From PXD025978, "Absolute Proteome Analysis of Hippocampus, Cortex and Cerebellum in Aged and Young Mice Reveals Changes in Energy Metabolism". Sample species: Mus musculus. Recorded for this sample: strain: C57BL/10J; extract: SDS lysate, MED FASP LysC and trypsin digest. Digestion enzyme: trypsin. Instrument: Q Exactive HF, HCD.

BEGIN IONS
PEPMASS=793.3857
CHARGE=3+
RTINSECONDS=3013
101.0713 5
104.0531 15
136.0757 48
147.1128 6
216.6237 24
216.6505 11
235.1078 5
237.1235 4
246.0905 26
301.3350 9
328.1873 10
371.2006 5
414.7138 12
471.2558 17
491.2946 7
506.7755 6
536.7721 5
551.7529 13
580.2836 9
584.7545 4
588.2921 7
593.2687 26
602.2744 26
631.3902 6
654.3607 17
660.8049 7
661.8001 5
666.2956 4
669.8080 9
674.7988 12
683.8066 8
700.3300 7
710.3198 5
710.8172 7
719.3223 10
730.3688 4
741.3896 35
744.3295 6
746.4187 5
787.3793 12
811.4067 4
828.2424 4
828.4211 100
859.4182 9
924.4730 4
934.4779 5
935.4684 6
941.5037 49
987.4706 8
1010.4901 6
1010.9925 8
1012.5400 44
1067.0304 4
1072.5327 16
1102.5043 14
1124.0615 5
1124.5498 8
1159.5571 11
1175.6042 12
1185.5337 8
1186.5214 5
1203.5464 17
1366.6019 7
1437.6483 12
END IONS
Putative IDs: {"MNISRQEQDTYALSSYTRSK": 0.99}
Mods: none | Formula: C99H160N30O36S | Theoretical neutral mass: 2377.1332 Da | Mass error: +0.9 ppm | Protein match: Acetyl-CoA acetyltransferase, mitochondrial (Acat1, Q8QZT1) | Location: 201-220 | Taxon: Mus musculus | Order not shown by the fragments: S4-Q6, T17-S19
Explained peaks: y(1)+ at 147.1128, y(4)+ at 491.2946, y(5)+ at 654.3607, y(6)+ at 741.3896, y(6)++ at 371.2006, y(7)+ at 828.4211, y(7)++ at 414.7138, y(8)+ at 941.5037, y(8)++ at 471.2558, y(9)+ at 1012.5400, y(9)++ at 506.7755, y(10)+ at 1175.6042, y(17)++ at 1010.4901, y(18)++ at 1067.0304, y(19)++ at 1124.0615, b(2)+ at 246.0905, b(6)+ at 730.3688, b(7)+ at 859.4182, b(8)+ at 987.4706, b(9)+ at 1102.5043, b(9)++ at 551.7529, b(10)+ at 1203.5464, b(10)++ at 602.2744, b(11)+ at 1366.6019, b(11)++ at 683.8066, b(12)+ at 1437.6483, b(12)++ at 719.3223, y(8)-NH3+ at 924.4730, b(10)-H2O+ at 1185.5337, b(10)-NH3+ at 1186.5214, b(10)-H2O++ at 593.2687, b(11)-H2O++ at 674.7988, b(12)-H2O++ at 710.3198, b(12)-NH3++ at 710.8172, precursor-H2O+++ at 787.3793, internal-YA at 235.1078, immonium Q at 101.0713, immonium M at 104.0531, immonium Y at 136.0757, y(17)++ isotope at 1010.9925